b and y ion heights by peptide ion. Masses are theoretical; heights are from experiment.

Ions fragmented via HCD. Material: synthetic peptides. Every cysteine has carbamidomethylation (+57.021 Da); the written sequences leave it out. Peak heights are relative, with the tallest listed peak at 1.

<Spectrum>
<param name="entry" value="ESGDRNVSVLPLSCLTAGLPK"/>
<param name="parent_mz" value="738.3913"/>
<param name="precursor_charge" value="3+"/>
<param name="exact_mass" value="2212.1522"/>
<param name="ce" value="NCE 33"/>
<mzs>147.113 217.082 244.166 357.250 379.675 414.271 423.191 472.725 485.308 545.231 577.794 578.823 586.356 634.336 635.365 659.274 699.440 758.343 845.375 859.471 944.443 946.503 1057.527 1059.587 1156.639 1267.664 1269.724</mzs>
<intensities>0.13 0.04 0.78 0.07 0.02 0.14 0.07 0.02 0.14 0.03 0.05 0.38 0.24 0.02 0.04 0.03 0.13 0.06 0.37 0.19 1.00 0.58 0.83 0.22 0.69 0.04 0.04</intensities>
<assignment>"y1" "b2" "y2" "y3" "b7^2" "y4" "b8^2" "b9^2" "y5" "b5" "b11^2" "y11^2" "y6" "b12^2" "y12^2" "b6" "y7" "b7" "b8" "y8" "b9" "y9" "b10" "y10" "y11" "b12" "y12"</assignment>
</Spectrum>

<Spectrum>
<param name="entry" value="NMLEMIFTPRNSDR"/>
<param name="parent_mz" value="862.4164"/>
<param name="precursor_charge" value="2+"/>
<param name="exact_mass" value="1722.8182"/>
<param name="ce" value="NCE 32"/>
<mzs>175.119 246.091 359.175 488.217 618.811 619.258 732.342 744.375 805.395 1549.714</mzs>
<intensities>1.00 0.34 0.31 0.41 0.35 0.11 0.09 0.10 0.12 0.31</intensities>
<assignment>"y1" "b2" "b3" "b4" "y10^2" "b5" "b6" "y6" "y13^2" "b13"</assignment>
</Spectrum>

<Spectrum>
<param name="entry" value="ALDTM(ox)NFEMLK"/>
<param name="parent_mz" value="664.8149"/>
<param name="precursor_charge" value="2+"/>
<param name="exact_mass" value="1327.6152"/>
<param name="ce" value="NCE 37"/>
<mzs>147.113 185.128 260.197 300.155 391.237 401.203 515.241 520.280 667.348 781.391 928.427 1029.474 1144.501</mzs>
<intensities>0.87 1.00 0.63 0.29 0.67 0.10 0.05 0.47 0.45 0.60 0.25 0.19 0.30</intensities>
<assignment>"y1" "b2" "y2" "b3" "y3" "b4" "y8^2" "y4" "y5" "y6" "y7" "y8" "y9"</assignment>
</Spectrum>

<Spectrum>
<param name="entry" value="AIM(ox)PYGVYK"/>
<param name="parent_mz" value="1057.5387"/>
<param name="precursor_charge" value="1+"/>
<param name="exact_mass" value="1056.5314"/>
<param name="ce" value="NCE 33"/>
<mzs>147.113 185.128 310.176 332.164 409.245 466.266 629.329 649.301 726.382 748.370</mzs>
<intensities>0.07 0.28 0.33 0.45 0.09 0.40 0.11 0.06 1.00 0.08</intensities>
<assignment>"y1" "b2" "y2" "b3" "y3" "y4" "y5" "b6" "y6" "b7"</assignment>
</Spectrum>

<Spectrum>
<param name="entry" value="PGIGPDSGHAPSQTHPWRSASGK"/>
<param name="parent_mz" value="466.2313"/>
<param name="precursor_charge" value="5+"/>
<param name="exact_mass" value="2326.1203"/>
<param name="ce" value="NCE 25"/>
<mzs>147.113 155.081 204.134 268.166 291.166 296.828 325.187 342.514 376.197 409.693 444.738 480.244 503.923 513.267 537.254 537.267 549.610 563.791 568.617 597.628 601.283 627.821 635.970 651.807 668.321 671.337 681.320 687.328 719.863 755.381 888.469</mzs>
<intensities>0.05 0.36 0.02 0.12 0.06 0.06 0.11 0.03 0.05 0.31 0.82 0.59 0.18 0.11 0.27 0.27 0.08 0.09 0.04 0.08 0.05 0.04 0.16 0.07 0.16 0.09 0.12 1.00 0.15 0.06 0.07</intensities>
<assignment>"y1" "b2" "y2" "b3" "y3" "y8^3" "b4" "y9^3" "y10^3" "b9^2" "y8^2" "y13^3" "y14^3" "y9^2" "b12^2" "b6" "y15^3" "y10^2" "y16^3" "y17^3" "b13^2" "y11^2" "y18^3" "b14^2" "y19^3" "y12^2" "b8" "y20^3" "y13^2" "y14^2" "y8"</assignment>
</Spectrum>

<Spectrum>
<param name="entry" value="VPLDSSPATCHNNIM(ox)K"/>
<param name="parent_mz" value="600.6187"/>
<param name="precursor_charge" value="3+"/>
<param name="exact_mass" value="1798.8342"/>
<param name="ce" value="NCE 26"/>
<mzs>147.113 197.128 294.148 310.213 386.692 407.232 425.239 466.707 517.231 521.275 583.269 599.304 601.276 635.318 640.290 644.792 688.308 697.312 745.822 753.854 767.393 772.377 802.364 827.372 850.890 932.408 1028.472 1033.455 1104.492 1201.545</mzs>
<intensities>0.04 0.18 0.05 0.04 0.02 0.01 0.05 0.02 0.04 0.03 0.02 0.02 1.00 0.06 0.01 0.08 0.24 0.05 0.68 0.05 0.02 0.06 0.75 0.03 0.30 0.03 0.01 0.02 0.01 0.04</intensities>
<assignment>"y1" "b2" "y2" "b3" "y6^2" "y3" "b4" "y7^2" "y8^2" "y4" "b11^2" "b6" "y10^2" "y5" "b12^2" "y11^2" "y12^2" "b13^2" "y13^2" "b14^2" "b8" "y6" "y14^2" "b15^2" "y15^2" "y7" "b10" "y8" "y9" "y10"</assignment>
</Spectrum>